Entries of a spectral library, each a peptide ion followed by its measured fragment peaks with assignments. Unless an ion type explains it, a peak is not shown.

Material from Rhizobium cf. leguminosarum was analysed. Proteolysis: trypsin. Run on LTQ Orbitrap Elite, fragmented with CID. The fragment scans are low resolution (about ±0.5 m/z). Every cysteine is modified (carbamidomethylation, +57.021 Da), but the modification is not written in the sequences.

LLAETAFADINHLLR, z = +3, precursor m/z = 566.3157
(199.0 86) a2
(226.9 87) b2
(297.9 32) b3
(549.7 65) y9^2+
(585.2 84) y10^2+
(635.8 75) y11^2+
(691.2 27) y12-H2O^2+
(700.3 111) y12^2+
(726.8 64) y13-H2O^2+
(735.8 999) y13^2+
(792.3 68) y14^2+
Est. probability: 99%

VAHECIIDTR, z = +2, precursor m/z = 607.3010
(174.9 43) y1
(276.0 852) y2
(308.0 122) b3
(373.1 47) y3-H2O
(389.1 122) y6^2+
(391.0 71) y3
(437.1 87) b4
(504.2 49) y4
(522.1 999) y8^2+
(557.6 185) y9^2+
(579.3 63) b5-H2O
(597.1 44) b5
(598.2 110) precursor-H2O^2+
(617.3 60) y5
(710.2 79) b6
(777.3 202) y6
(778.3 120) y6 M+1
(823.3 82) b7
(906.4 290) y7
(907.3 96) y7 M+1
(938.3 848) b8
(939.4 341) b8 M+1
(1043.4 45) y8
Est. probability: 99%

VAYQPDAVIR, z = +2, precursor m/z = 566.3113
(288.0 25) y2
(334.0 68) b3
(399.6 22) y7^2+
(462.0 267) b4
(463.0 27) b4 M+1
(481.2 371) y8^2+
(516.7 30) y9^2+
(557.3 62) precursor-H2O^2+
(670.3 999) y6
(671.3 232) y6 M+1
(798.4 143) y7
(799.4 52) y7 M+1
(844.3 22) b8
(961.4 78) y8
(962.4 31) y8 M+1
Est. probability: 99%

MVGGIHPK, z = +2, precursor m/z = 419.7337
(203.0 388) a2
(230.9 250) b2
(244.0 86) y2
(354.1 41) y7^2+
(381.1 22) y3
(410.6 164) precursor-H2O^2+
(551.3 34) y5
(595.2 90) b6
(596.2 27) b6 M+1
(608.2 999) y6
(609.2 322) y6 M+1
(707.3 129) y7
(708.3 30) y7 M+1
Est. probability: 99%